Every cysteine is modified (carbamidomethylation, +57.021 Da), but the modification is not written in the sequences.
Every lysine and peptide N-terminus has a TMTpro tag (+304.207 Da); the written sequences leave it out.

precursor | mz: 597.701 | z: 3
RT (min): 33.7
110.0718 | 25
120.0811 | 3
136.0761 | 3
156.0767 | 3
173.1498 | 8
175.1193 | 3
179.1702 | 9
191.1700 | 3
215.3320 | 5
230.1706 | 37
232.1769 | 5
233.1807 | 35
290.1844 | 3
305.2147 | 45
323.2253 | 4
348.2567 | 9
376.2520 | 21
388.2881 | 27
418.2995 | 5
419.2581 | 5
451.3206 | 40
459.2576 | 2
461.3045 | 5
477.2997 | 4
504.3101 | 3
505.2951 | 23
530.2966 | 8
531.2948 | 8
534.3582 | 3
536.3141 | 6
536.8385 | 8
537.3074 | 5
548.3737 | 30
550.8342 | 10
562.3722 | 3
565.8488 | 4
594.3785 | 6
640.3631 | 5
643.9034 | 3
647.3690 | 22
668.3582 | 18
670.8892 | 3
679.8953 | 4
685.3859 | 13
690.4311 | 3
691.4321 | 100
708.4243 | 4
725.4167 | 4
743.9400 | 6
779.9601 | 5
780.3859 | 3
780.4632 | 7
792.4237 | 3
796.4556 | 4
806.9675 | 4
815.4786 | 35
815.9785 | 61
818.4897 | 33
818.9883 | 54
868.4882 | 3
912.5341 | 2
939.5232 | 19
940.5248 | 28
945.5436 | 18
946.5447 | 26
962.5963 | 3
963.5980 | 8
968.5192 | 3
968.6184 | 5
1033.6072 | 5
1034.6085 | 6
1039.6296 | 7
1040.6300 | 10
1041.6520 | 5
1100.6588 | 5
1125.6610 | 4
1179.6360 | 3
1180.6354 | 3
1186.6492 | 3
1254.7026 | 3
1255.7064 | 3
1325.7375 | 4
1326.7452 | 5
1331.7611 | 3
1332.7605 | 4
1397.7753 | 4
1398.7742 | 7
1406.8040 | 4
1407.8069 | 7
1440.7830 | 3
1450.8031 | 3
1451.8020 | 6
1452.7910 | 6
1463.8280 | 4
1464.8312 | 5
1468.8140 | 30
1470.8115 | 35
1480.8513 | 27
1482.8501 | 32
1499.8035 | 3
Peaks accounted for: 691.4321 y3; 305.2147 whole tag; 451.3206 y1; 505.2951 b2; 376.2520 b1; 668.3582 b3; 550.8342 b4(2+); 348.2567 a1; 594.3785 y2; 640.3631 a3; 1100.6588 b4; 477.2997 a2; 725.4167 internal-EYK; 708.4243 y6(2+); 136.0761 immonium Y; 670.8892 b6(2+); 643.9034 y5(2+); 562.3722 y4(2+)
Assignment: AEYKPE[+14.0157]K (90%)
Modifications: methylation on E6 | Monoisotopic mass: 1790.0760 Da | Matched intensity: 26% | Backbone bonds with an ion: 6 of 6 | Source protein: Dedicator of cytokinesis protein 10 (DOCK10, Q96BY6) | Position in protein: 140-146 | Protein's organism: Homo sapiens | Neutral mass: 1790.081 Da

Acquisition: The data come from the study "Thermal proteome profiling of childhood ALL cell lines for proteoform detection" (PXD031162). This one is from Homo sapiens. The sample: material: cells; health: childhood B cell precursor acute lymphoblastic leukemia; extract: soluble protein after heat treatment; fraction: 55. Enzyme used for proteolysis: trypsin. Fragmentation was carried out by HCD, with Q Exactive HF as the instrument.